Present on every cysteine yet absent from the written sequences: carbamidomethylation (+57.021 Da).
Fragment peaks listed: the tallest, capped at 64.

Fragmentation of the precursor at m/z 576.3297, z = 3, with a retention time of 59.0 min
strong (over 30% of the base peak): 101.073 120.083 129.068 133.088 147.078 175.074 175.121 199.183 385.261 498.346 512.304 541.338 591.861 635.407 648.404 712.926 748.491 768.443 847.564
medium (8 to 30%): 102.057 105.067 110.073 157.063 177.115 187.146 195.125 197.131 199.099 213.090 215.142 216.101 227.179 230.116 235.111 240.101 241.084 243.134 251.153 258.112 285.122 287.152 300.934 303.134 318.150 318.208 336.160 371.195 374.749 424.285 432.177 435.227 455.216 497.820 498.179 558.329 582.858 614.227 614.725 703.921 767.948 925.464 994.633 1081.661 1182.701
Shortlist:
1. SSQELTSFVLHLPIR: 99%
Theoretical neutral mass: 1725.9414 Da; Precursor mass error: +15.0 ppm; Backbone bonds with an ion: 12 of 14; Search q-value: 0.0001; From protein: histidine kinase (RAK27_15075, A0AAW9JXG8); Residues: 356-370; Observed mass: 1725.967 Da; Order taken from the database: P13-I14
Fragment matches: 175.12 -> y1, 385.26 -> y3, 498.35 -> y4, 635.41 -> y5, 318.21 -> y5(2+), 748.49 -> y6, 374.75 -> y6(2+), 847.56 -> y7, 424.29 -> y7(2+), 994.63 -> y8, 497.82 -> y8(2+), 1081.66 -> y9, 541.34 -> y9(2+), 591.86 -> y10(2+), 648.40 -> y11(2+), 712.93 -> y12(2+), 175.07 -> b2, 303.13 -> b3, 432.18 -> b4, 582.86 -> y10-H2O(2+), 703.92 -> y12-H2O(2+), 767.95 -> y13-H2O(2+), 768.44 -> y13-NH3(2+), 157.06 -> b2-H2O, 285.12 -> b3-H2O, 147.08 -> a2, 187.15 -> internal LT-CO, 197.13 -> internal LT-H2O, 215.14 -> internal LT, 216.10 -> internal SQ, 230.12 -> internal QE-CO, 235.11 -> internal SF, 240.10 -> internal QE-H2O, 251.15 -> internal LH, 258.11 -> internal QE, 318.15 -> internal TSF-H2O, 336.16 -> internal TSF, 371.20 -> internal QEL, 435.23 -> internal TSFV, 101.07 -> Imm-Q, 102.06 -> Imm-E, 110.07 -> Imm-H, 120.08 -> Imm-F

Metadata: Five meat-spoiling bacteria (Brochothrix thermosphacta and four lactic acid bacteria of the genera Carnobacterium and Leuconostoc) were grown in a meat simulation medium under constant aeration with air, 100% N2, 30% CO2/70% O2 or 30% CO2/70% N2. The study asks how oxygen and carbon dioxide reshape each species' proteome, using label-free quantitative proteomics of exponential-phase cells from triplicate cultures. Sample conditions: material: bacterial cells; medium: meat simulation medium; time: exponential growth phase. The peptides result from digestion with trypsin. Mass spectrometer: Q Exactive HF-X. Fragmentation method: HCD.